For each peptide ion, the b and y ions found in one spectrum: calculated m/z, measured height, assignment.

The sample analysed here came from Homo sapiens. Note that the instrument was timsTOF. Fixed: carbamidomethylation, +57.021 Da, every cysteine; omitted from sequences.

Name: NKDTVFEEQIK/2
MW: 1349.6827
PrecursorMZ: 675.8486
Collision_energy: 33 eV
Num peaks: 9
358.172 30 b3
388.255 99 y3
517.298 14 y4
646.341 52 y5
793.409 52 y6
892.477 82 y7
963.442 50 b8
1091.500 100 b9
1108.552 44 y9

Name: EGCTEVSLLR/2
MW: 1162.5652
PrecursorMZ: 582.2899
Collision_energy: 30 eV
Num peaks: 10
288.203 44 y2
347.102 84 b3
401.287 70 y3
488.319 100 y4
587.388 26 y5
716.430 67 y6
817.478 71 y7
977.508 75 y8
989.461 60 b9
1034.530 55 y9

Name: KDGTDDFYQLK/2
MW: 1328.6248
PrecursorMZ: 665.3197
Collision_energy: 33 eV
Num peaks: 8
388.255 91 y3
517.225 69 b5
698.387 74 y5
779.321 100 b7
1070.443 59 b9
1086.510 32 y9
1183.527 14 b10
1201.537 69 y10

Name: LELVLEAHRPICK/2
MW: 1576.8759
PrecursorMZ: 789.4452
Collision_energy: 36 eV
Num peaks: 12
356.218 39 b3
455.286 100 b4
517.280 34 y4
673.381 26 y5
697.413 31 b6
768.450 57 b7
810.440 15 y6
881.477 12 y7
905.509 37 b8
1010.520 23 y8
1061.610 55 b9
1123.604 30 y9

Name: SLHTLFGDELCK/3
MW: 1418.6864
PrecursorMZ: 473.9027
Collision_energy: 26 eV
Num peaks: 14
307.143 85 y2
338.182 68 b3
420.228 100 y3
439.230 44 b4
549.270 47 y4
552.314 56 b5
664.297 54 y5
699.382 62 b6
721.319 90 y6
756.404 58 b7
868.387 48 y7
871.431 64 b8
1000.473 36 b9
1082.519 69 y9

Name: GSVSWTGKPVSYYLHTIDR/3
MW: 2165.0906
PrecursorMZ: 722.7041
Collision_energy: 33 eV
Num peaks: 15
331.161 52 b4
500.267 10 b10++
504.278 53 y4
641.337 38 y5
682.354 83 y11++
746.401 76 y12++
754.421 73 y6
774.912 80 y13++
825.436 100 y14++
918.476 73 y15++
961.992 56 y16++
996.497 20 b18++
999.526 41 b10
1011.526 63 y17++
1548.817 52 y13

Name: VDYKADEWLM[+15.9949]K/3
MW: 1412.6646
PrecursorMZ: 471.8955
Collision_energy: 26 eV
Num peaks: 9
294.148 56 y2
407.232 55 y3
518.760 100 y8++
600.292 71 y9++
657.805 93 y10++
722.354 49 y5
821.368 40 b7
837.381 45 y6
908.418 78 y7

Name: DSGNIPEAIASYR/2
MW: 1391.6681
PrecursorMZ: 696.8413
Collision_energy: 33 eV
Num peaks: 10
374.131 55 b4
425.214 74 y3
487.215 33 b5
496.251 100 y4
680.373 50 y6
809.415 61 y7
897.431 44 b9
906.468 72 y8
1019.552 57 y9
1055.500 56 b11

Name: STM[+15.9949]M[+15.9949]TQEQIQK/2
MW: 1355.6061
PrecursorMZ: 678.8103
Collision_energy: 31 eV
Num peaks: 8
275.171 100 y2
483.158 73 b4
645.357 61 y5
712.264 92 b6
874.463 60 y7
969.365 53 b8
1021.498 80 y8
1082.449 64 b9

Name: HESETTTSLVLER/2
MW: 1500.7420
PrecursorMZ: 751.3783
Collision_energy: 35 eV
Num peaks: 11
267.109 100 b2
354.141 24 b3
584.231 50 b5
716.430 50 y6
817.478 43 y7
873.358 71 b8
918.525 28 y8
1019.573 40 y9
1198.595 39 b11
1235.648 34 y11
1364.690 34 y12

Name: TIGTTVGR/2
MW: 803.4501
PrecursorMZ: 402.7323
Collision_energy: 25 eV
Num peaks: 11
215.139 1 b2
232.140 1 y2
272.160 1 b3
331.209 3 y3
373.208 1 b4
432.257 6 y4
474.256 1 b5
533.304 7 y5
573.324 2 b6
590.326 100 y6
703.410 4 y7